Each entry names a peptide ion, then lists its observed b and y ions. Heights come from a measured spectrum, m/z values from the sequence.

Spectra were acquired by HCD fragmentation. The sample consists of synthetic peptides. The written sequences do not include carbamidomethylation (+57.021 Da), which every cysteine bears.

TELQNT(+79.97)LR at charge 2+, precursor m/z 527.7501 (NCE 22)
175.119; 15.0 <y1>
231.098; 100.0 <b2>
288.203; 14.0 <y2>
344.182; 23.0 <b3>
356.163; 2.0 <y5^2>
412.705; 68.0 <y6^2>
469.217; 7.0 <y3>
472.240; 9.0 <b4>
477.226; 7.0 <y7^2>
583.260; 34.0 <y4>
586.283; 4.0 <b5>
711.319; 23.0 <y5>
824.403; 100.0 <y6>
953.445; 3.0 <y7>

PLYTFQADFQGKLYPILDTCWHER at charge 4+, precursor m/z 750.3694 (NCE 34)
159.090; 34.8 <imm(W)>
175.119; 30.4 <y1>
211.144; 100.0 <b2>
304.162; 14.5 <y2>
374.207; 26.1 <b3>
394.169; 11.6 <y5^2>
441.220; 23.2 <y3>
444.693; 14.5 <y6^2>
475.255; 14.5 <b4>
558.748; 13.0 <y8^2>
622.324; 13.0 <b5>
627.300; 30.4 <y4>
639.321; 4.3 <y15^3>
663.817; 23.2 <y10^2>
755.390; 10.1 <b13^2>
787.330; 17.4 <y5>
821.419; 7.2 <b7>
836.922; 8.7 <b14^2>
885.448; 4.3 <b15^2>
888.378; 43.5 <y6>
936.446; 10.1 <b8>
1003.405; 53.6 <y7>
1089.526; 4.3 <y17^2>
1116.489; 50.7 <y8>
1125.044; 5.8 <y18^2>
1229.573; 7.2 <y9>
1262.608; 8.7 <y20^2>
1313.131; 5.8 <y21^2>
1326.626; 68.1 <y10>
1489.689; 13.0 <y11>
1602.773; 7.2 <y12>

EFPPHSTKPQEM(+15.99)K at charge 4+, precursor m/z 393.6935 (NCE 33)
147.113; 33.0 <y1>
276.128; 3.0 <y4^2>
293.153; 8.0 <y7^3>
294.148; 38.0 <y2>
324.655; 51.0 <y5^2>
367.850; 91.0 <y9^3>
388.702; 10.0 <y6^2>
400.201; 100.0 <y10^3>
423.191; 16.0 <y3>
426.875; 8.0 <b11^3>
432.552; 83.0 <y11^3>
439.226; 10.0 <y7^2>
471.224; 3.0 <b4>
482.742; 51.0 <y8^2>
551.271; 72.0 <y9^2>
599.798; 36.0 <y10^2>
648.302; 82.0 <y5>
776.397; 8.0 <y6>
877.445; 7.0 <y7>
964.477; 19.0 <y8>

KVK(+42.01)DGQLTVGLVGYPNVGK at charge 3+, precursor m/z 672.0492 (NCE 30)
147.113; 14.0 <y1>
204.134; 15.0 <y2>
303.203; 3.0 <y3>
349.695; 4.0 <b6^2>
398.276; 4.0 <b3>
417.229; 7.0 <y8^2>
456.761; 19.0 <b8^2>
513.303; 8.0 <b4>
514.298; 78.0 <y5>
534.806; 19.0 <b10^2>
570.325; 3.0 <b5>
591.348; 3.0 <b11^2>
677.362; 25.0 <y6>
698.383; 22.0 <b6>
734.383; 100.0 <y7>
811.467; 15.0 <b7>
833.452; 36.0 <y8>
912.515; 18.0 <b8>
946.536; 9.0 <y9>
1003.557; 33.0 <y10>
1011.583; 8.0 <b9>
1068.605; 42.0 <b10>
1102.625; 8.0 <y11>
1181.689; 17.0 <b11>

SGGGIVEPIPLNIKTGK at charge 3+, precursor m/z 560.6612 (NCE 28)
145.061; 11.0 <b2>
202.082; 6.0 <b3>
204.134; 2.0 <y2>
259.104; 30.0 <b4>
305.182; 4.0 <y3>
372.188; 25.0 <b5>
433.277; 5.0 <y4>
435.774; 69.0 <y8^2>
471.256; 8.0 <b6>
492.316; 3.0 <y9^2>
540.842; 50.0 <y10^2>
546.361; 3.0 <y5>
600.299; 19.0 <b7>
605.364; 10.0 <y11^2>
654.898; 18.0 <y12^2>
660.404; 12.0 <y6>
697.352; 7.0 <b8>
711.440; 3.0 <y13^2>
739.951; 3.0 <y14^2>
768.461; 6.0 <y15^2>
773.488; 5.0 <y7>
796.972; 2.0 <y16^2>
810.436; 4.0 <b9>
870.541; 100.0 <y8>
983.625; 2.0 <y9>
1080.678; 24.0 <y10>
1209.720; 2.0 <y11>

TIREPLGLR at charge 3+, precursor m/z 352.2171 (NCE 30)
175.119; 32.0 <y1>
215.139; 6.0 <b2>
250.645; 10.0 <b4^2>
288.203; 7.0 <y2>
299.171; 8.0 <b5^2>
345.224; 100.0 <y3>
371.240; 13.0 <b3>
420.756; 46.0 <y7^2>
458.309; 18.0 <y4>
477.298; 40.0 <y8^2>
500.283; 41.0 <b4>
555.361; 12.0 <y5>
597.336; 17.0 <b5>
684.404; 3.0 <y6>

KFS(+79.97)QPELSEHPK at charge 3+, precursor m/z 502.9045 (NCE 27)
147.113; 7.0 <y1>
244.166; 25.0 <y2>
276.171; 25.0 <b2>
299.153; 11.0 <y5^2>
334.644; 4.0 <b5^2>
355.695; 13.0 <y6^2>
381.224; 9.0 <y3>
399.165; 7.0 <b6^2>
468.743; 19.0 <y8^2>
510.267; 13.0 <y4>
571.228; 40.0 <b4>
597.299; 100.0 <y5>
632.274; 5.0 <b10^2>
710.383; 85.0 <y6>
797.323; 35.0 <b6>
839.426; 12.0 <y7>
910.407; 4.0 <b7>

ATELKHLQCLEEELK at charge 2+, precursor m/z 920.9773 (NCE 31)
147.113; 23.0 <y1>
173.092; 14.0 <b2>
260.197; 40.0 <y2>
302.135; 62.0 <b3>
389.239; 16.0 <y3>
415.219; 33.0 <b4>
518.282; 28.0 <y4>
541.277; 3.0 <b9^2>
543.314; 7.0 <b5>
597.819; 3.0 <b10^2>
647.325; 15.0 <y5>
649.824; 25.0 <y10^2>
680.373; 9.0 <b6>
713.872; 27.0 <y11^2>
726.861; 20.0 <b12^2>
760.409; 9.0 <y6>
770.414; 26.0 <y12^2>
791.383; 45.0 <b13^2>
793.457; 35.0 <b7>
834.935; 12.0 <y13^2>
847.925; 15.0 <b14^2>
885.459; 5.0 <y14^2>
920.439; 25.0 <y7>
1048.498; 35.0 <y8>
1081.546; 7.0 <b9>
1161.582; 51.0 <y9>
1194.630; 9.0 <b10>
1298.641; 100.0 <y10>
1323.673; 15.0 <b11>
1426.736; 19.0 <y11>
1452.715; 13.0 <b12>
1539.820; 2.0 <y12>
1581.758; 21.0 <b13>
1694.842; 7.0 <b14>

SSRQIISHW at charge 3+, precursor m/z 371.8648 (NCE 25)
175.071; 8.0 <b2>
205.097; 19.0 <y1>
230.119; 21.0 <b4^2>
271.640; 7.0 <y4^2>
286.661; 8.0 <b5^2>
328.182; 3.0 <y5^2>
331.172; 20.0 <b3>
342.156; 48.0 <y2>
429.188; 100.0 <y3>
459.231; 93.0 <b4>
470.262; 23.0 <y7^2>
513.778; 77.0 <y8^2>
542.272; 83.0 <y4>
572.315; 64.0 <b5>
655.356; 9.0 <y5>
685.399; 7.0 <b6>
772.431; 5.0 <b7>

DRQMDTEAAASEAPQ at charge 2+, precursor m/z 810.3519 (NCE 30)
147.076; 8.0 <y1>
244.129; 100.0 <y2>
315.166; 10.0 <y3>
474.198; 7.0 <b8^2>
509.717; 10.0 <b9^2>
531.234; 2.0 <b4>
545.235; 4.0 <b10^2>
588.751; 1.0 <b11^2>
646.261; 5.0 <b5>
876.352; 4.0 <b7>
947.389; 5.0 <b8>
1018.426; 7.0 <b9>
1089.469; 8.0 <y11>
1176.495; 2.0 <b11>
1305.538; 15.0 <b12>
1348.568; 9.0 <y13>
1376.575; 33.0 <b13>

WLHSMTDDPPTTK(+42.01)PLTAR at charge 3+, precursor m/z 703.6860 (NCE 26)
175.119; 4.0 <y1>
246.156; 2.0 <y2>
279.174; 14.0 <y5^2>
300.171; 1.0 <b2>
347.204; 5.0 <y3>
364.227; 5.0 <y6^2>
414.751; 5.0 <y7^2>
436.192; 1.0 <b7^2>
437.230; 16.0 <b3>
460.288; 2.0 <y4>
493.705; 9.0 <b8^2>
513.801; 19.0 <y9^2>
524.262; 2.0 <b4>
542.232; 17.0 <b9^2>
557.341; 100.0 <y5>
562.327; 99.0 <y10^2>
590.758; 7.0 <b10^2>
641.282; 2.0 <b11^2>
655.302; 6.0 <b5>
727.446; 20.0 <y6>
756.350; 2.0 <b6>
776.859; 6.0 <b13^2>
828.494; 30.0 <y7>
871.377; 9.0 <b7>
929.541; 23.0 <y8>
986.404; 89.0 <b8>
1026.594; 44.0 <y9>
1083.456; 10.0 <b9>
1123.647; 2.0 <y10>
1382.604; 5.0 <b12>

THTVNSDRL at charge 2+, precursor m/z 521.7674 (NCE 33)
132.102; 4.0 <y1>
239.114; 78.0 <b2>
288.203; 11.0 <y2>
340.162; 12.0 <b3>
456.220; 7.0 <b8^2>
471.244; 15.0 <y8^2>
490.262; 5.0 <y4>
604.305; 18.0 <y5>
703.373; 30.0 <y6>
804.421; 100.0 <y7>